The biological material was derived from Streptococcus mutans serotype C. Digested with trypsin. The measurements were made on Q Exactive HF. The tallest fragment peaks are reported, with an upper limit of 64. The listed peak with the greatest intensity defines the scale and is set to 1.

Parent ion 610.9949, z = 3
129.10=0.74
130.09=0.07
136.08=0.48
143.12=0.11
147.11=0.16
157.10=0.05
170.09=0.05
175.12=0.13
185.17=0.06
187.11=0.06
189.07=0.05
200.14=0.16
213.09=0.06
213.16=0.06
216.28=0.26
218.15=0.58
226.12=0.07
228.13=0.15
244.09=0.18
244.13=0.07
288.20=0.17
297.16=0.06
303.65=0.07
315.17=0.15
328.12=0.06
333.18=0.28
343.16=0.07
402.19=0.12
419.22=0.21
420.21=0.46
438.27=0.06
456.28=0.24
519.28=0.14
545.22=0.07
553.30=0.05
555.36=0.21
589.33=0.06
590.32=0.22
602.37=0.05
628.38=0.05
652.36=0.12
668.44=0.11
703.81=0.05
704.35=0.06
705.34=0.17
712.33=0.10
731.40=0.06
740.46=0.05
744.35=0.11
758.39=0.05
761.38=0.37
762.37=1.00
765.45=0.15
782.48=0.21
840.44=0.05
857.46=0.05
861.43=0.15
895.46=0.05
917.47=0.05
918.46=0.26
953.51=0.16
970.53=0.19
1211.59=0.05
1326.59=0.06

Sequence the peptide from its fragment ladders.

In neutral form, the 3+ precursor at m/z 610.9949 has a mass of 1829.963 Da.

Series: y; read from: C-terminus; start: water plus a proton (19.018):
y1 147.11: +128.09 = K
y2 218.15: +71.04 = A
y3 333.18: +115.03 = a mass that would fit D
y4 420.21: +87.03 = S
y5 519.28: +99.07 = V
y6 590.32: +71.04 = A
y7 705.34: +115.02 = D
y8 762.37: +57.03 = G
y9 861.43: +99.06 = V
y10 918.46: +57.03 = G
From: last y ion; to: whole peptide (MH+); difference: 912.51 = residues left unassigned

Starting from a proton (1.007), the b series reads from the N-terminus:
b(n) 456.28: +455.27 = residues left unassigned
b(n) 555.36: +99.08 = V
b(n) 668.44: +113.08 = L/I
b(n) 782.48: +114.04 = N
b(n) 970.53: +188.05 = possibly G + M

Given the precursor mass, the b ion at 782.48 and the y ion at 918.46 break bonds that are 131.04 apart: M

Result: <455.27>VLNMGVGDAVS<115.03>AK, incomplete where a mass is shown. L = Leu or Ile.

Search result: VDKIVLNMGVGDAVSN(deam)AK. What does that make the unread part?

Gap 455.27 -> VDKI (455.274)
Gap 115.03 -> N(deam) (115.027)
Total: 1829.956 Da calculated, 1829.963 Da from the precursor.

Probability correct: 0.99
Explained peaks: y1-H2O at 129.10, y1-NH3 at 130.09, y1 at 147.11, int. GV at 157.10, int. IV-CO at 185.17, a2 at 187.11, int. MG at 189.07, y2-H2O at 200.14, int. IV at 213.16, y2 at 218.15, int. LN at 228.13, int. GDA at 244.09, int. DK at 244.13, y3-H2O at 315.17, y3 at 333.18, int. VGDA at 343.16, y4-H2O at 402.19, y4 at 420.21, b4-H2O at 438.27, b4 at 456.28, y5 at 519.28, b5 at 555.36, y6 at 590.32, b6 at 668.44, y7 at 705.34, y8-H2O at 744.35, y8 at 762.37, b7-NH3 at 765.45, b7 at 782.48, y9 at 861.43, y10 at 918.46, b9-NH3 at 953.51, b9 at 970.53